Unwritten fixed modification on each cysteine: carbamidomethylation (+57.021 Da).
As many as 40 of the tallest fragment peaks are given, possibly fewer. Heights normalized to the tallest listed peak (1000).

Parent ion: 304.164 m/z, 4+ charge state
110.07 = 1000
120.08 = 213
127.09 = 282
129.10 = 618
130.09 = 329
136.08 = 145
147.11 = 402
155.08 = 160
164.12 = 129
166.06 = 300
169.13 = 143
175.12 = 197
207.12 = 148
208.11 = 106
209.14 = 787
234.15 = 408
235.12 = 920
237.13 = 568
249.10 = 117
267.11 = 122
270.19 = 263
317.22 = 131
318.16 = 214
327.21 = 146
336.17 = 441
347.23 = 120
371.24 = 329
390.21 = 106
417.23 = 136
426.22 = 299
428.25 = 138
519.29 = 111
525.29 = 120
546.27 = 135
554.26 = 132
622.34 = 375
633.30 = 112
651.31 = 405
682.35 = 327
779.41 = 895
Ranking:
1. TPHVPYRESK (high)
Calculated monoisotopic mass: 1212.6251 Da
Cleavages seen: 6 of 9
Protein's organism: Homo sapiens
Residues whose order the peaks leave open: T1-H3, R7-E8
Peak annotations: 110.07: imm H | 779.41: y6 | 129.10: y1-H2O | 336.17: b3 | 234.15: y2 | 147.11: y1 | 130.09: y1-NH3 | 682.35: y5 | 318.16: b3-H2O | 136.08: imm Y | 417.23: b4-H2O | 546.27: int. PYRE | 633.30: int. PYRES | 519.29: y4 | 390.21: y6++

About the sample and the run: The sample comes from Homo sapiens. Recorded for this sample: strain: HEK293T; material: cells; method: Q Exactive, data-dependent MS/MS. The digesting enzyme was trypsin. Dissociation method: HCD.